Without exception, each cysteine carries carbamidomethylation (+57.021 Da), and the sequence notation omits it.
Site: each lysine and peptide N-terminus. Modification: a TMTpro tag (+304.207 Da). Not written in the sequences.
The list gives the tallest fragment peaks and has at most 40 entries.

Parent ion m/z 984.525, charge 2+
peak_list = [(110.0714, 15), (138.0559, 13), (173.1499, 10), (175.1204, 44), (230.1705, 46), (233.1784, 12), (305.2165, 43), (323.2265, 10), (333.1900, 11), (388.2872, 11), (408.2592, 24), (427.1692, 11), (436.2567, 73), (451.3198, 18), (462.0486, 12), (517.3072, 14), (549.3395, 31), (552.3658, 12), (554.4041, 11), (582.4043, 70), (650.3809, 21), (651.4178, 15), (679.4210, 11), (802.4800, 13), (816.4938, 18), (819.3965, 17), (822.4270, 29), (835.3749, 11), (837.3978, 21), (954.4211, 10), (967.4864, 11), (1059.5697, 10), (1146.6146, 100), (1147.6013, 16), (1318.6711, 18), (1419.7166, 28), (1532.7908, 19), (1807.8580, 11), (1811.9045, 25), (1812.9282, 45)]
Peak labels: 175.1204: y1 +R; 333.1900: y3 +AS; 517.3072: y5 +AI; 802.4800: y8 +TAI; 1059.5697: y10 +QE; 1146.6146: y11 +S; 1318.6711: y13 +GD; 1419.7166: y14 +T; 1532.7908: y15 +I; 436.2567: b1 +M; 549.3395: b2 +I; 650.3809: b3 +T; 822.4270: b5 +GD; 408.2592: a1; 305.2165: whole tag
Likeliest peptide: MITGDSQETAIAIASR
How sure: very high, 99%
Chemical formula: C76[13C]7H143N21[15N]2O29S
Cleavages seen: 9 of 15
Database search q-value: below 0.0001
Protein: Calcium-transporting ATPase type 2C member 1 (Atp2c1, Q80XR2)
Residues: 567-582
Observed mass: 1967.035 Da
Residues the ladder does not order: G4-D5, Q7-E8, T9-I11, A12-I13, A14-S15

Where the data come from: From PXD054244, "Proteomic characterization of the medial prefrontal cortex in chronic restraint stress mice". Source organism: Mus musculus. Enzymatic digestion was performed using trypsin. Note that the instrument was Orbitrap Fusion Lumos.